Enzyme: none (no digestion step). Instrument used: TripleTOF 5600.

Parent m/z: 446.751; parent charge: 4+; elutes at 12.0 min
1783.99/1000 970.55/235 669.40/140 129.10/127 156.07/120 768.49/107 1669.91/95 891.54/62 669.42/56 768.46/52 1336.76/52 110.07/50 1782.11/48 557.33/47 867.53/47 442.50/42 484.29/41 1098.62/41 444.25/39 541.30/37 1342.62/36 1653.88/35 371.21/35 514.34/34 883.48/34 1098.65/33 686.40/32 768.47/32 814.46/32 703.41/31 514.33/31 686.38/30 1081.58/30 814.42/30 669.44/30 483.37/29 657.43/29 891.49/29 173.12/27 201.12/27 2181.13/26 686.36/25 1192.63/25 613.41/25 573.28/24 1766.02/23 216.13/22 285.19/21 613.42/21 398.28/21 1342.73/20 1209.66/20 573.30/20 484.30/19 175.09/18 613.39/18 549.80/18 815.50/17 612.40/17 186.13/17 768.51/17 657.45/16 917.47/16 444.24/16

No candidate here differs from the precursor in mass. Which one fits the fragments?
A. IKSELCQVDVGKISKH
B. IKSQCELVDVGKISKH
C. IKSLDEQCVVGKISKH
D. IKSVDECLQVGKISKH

C

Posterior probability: 98%
Matched peaks: 156.07 is y1+ +H; 371.21 is y3+ +SK; 484.29 is y4+ +I; 612.40 is y5+ +K; 669.40 is y6+ +G; 768.47 is y7+ +V; 867.53 is y8+ +V; 970.55 is y9+ +C; 1098.62 is y10+ +Q; 549.80 is y10++; 557.33 is b5+; 686.38 is b6+ +E; 814.42 is b7+ +Q; 917.47 is b8+ +C; 1081.58 is y10-NH3+; 541.30 is y10-NH3++; 1209.66 is y11-H2O+; 1653.88 is y15-NH3+; 442.50 is prec-NH3++++; 1783.99 is prec+; 285.19 is internal VGK; 444.25 is internal KSLD; 110.07 is imm H